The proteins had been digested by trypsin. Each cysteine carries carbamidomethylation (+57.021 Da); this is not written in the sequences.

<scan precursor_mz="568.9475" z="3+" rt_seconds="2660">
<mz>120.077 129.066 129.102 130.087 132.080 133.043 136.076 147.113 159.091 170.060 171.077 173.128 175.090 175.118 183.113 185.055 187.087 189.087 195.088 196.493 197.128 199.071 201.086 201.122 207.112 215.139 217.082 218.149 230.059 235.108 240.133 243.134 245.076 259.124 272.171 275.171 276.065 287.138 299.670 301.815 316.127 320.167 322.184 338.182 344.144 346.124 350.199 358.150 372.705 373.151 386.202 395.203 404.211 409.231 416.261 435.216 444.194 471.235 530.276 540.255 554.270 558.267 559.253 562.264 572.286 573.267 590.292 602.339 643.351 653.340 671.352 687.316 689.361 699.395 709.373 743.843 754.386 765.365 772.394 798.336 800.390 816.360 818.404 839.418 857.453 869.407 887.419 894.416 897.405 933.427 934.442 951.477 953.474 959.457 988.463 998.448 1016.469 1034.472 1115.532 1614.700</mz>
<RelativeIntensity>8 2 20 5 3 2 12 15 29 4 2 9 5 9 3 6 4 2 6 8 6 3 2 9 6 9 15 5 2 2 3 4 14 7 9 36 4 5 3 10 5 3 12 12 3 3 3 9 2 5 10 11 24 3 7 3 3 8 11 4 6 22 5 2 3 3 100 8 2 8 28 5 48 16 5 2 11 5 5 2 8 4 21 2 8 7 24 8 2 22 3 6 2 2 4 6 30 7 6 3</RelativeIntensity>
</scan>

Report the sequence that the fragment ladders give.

Taking the precursor at m/z 568.9475 with its charge of 3+, we get a neutral mass of 1703.821 Da.

The y series goes from the C-terminus, and its starting value is water plus a proton (19.018):
y1 147.113: +128.095 = K
y2 218.149: +71.036 = A
y3 275.171: +57.022 = G
y4 404.211: +129.040 = E
y5 590.292: +186.081 = W
y6 689.361: +99.069 = V
y7 818.404: +129.043 = E
y8 933.427: +115.023 = D
y9 1034.472: +101.045 = T
From the final y ion to the whole peptide (MH+): 670.36 = an open gap

The b series goes from the N-terminus, and its starting value is a proton (1.007):
b2 201.122: +200.115 = possibly L/I + S, or T + V
b3 338.182: +137.060 = H
b4 395.203: +57.021 = G
b5 558.267: +163.064 = Y
b6 671.352: +113.085 = L/I
b7 772.394: +101.042 = T
b8 887.419: +115.025 = D
b9 1016.469: +129.050 = E
b10 1115.532: +99.063 = V

Combined: [gap 200.115]HGYLTDEVWEGAK. These steps give only the mass of each gap. L = Leu or Ile.

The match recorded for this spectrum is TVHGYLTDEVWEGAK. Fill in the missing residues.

Gap 200.115 -> TV (200.116)
Peptide mass: 1703.816 Da (calculated).

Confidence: confident, 99%
Identified fragments: 147.113: y1, 218.149: y2, 275.171: y3, 404.211: y4, 590.292: y5, 689.361: y6, 818.404: y7, 933.427: y8, 1034.472: y9, 201.122: b2, 338.182: b3, 395.203: b4, 558.267: b5, 671.352: b6, 772.394: b7, 887.419: b8, 1016.469: b9, 1115.532: b10, 129.102: y1-H2O, 130.087: y1-NH3, 386.202: y4-H2O, 572.286: y5-H2O, 573.267: y5-NH3, 287.138: y5-NH3++, 800.390: y7-H2O, 743.843: y13-H2O++, 183.113: b2-H2O, 320.167: b3-H2O, 540.255: b5-H2O, 653.340: b6-H2O, 754.386: b7-H2O, 869.407: b8-H2O, 435.216: b8-H2O++, 998.448: b9-H2O, 173.128: a2, 643.351: a6, 129.066: int GA, 189.087: int TD-CO, 195.088: int HG, 197.128: int LT-H2O, 199.071: int TD-H2O, 215.139: int LT, 217.082: int TD, 245.076: int DE, 316.127: int WE, 344.144: int DEV, 346.124: int TDE, 358.150: int HGY, 373.151: int WEG, 471.235: int HGYL, 136.076: imm Y, 159.091: imm W